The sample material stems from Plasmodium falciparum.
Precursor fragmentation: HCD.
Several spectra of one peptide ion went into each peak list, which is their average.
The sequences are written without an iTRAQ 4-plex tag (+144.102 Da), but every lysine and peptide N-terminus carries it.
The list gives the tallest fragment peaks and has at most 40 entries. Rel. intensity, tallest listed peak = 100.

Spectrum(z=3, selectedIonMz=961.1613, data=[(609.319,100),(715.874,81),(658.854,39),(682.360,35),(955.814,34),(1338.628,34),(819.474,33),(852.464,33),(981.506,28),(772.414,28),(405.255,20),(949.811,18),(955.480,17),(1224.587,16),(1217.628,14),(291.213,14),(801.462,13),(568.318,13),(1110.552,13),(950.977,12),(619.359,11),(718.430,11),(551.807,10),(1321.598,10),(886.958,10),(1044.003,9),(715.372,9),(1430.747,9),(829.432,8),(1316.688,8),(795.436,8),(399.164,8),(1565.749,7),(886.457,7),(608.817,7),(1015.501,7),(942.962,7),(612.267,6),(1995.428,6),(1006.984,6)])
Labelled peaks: 291.213 y1 +K, 405.255 y2 +N, 568.318 y3 +Y, 682.360 y4 +N, 795.436 y5 +I, 852.464 y6 +G, 981.506 y7 +E, 1110.552 y8 +E, 1224.587 y9 +N, 1338.628 y10 +N, 1565.749 y12 +NI, 619.359 b3 +SKD, 718.430 b4 +V, 819.474 b5 +T, 551.807 b7++ +PW, 1217.628 b8 +D, 609.319 b8++, 1316.688 b9 +V, 658.854 b9++, 1430.747 b10 +N, 715.874 b10++, 772.414 b11++ +I, 829.432 b12++ +N, 886.457 b13++ +N, 950.977 b14++ +E, 1015.501 b15++ +E, 1044.003 b16++ +G, 1321.598 y10-NH3, 801.462 b5-H2O, 1006.984 b15-NH3++, 955.480 p-NH3+++, 399.164 PWD internal, 612.267 PWDVN internal, 886.958 b13++ M+1, 955.814 p-NH3+++ M+1
Interpretation: SKDVTPWDVNINNEEGINYNK, firm
PTMs: only the fixed ones
Chemical formula: C118[13C]9H197N32[15N]3O41
Calculated monoisotopic mass: 2880.4619 Da
Stretches of unproven order: S1-D3, P6-W7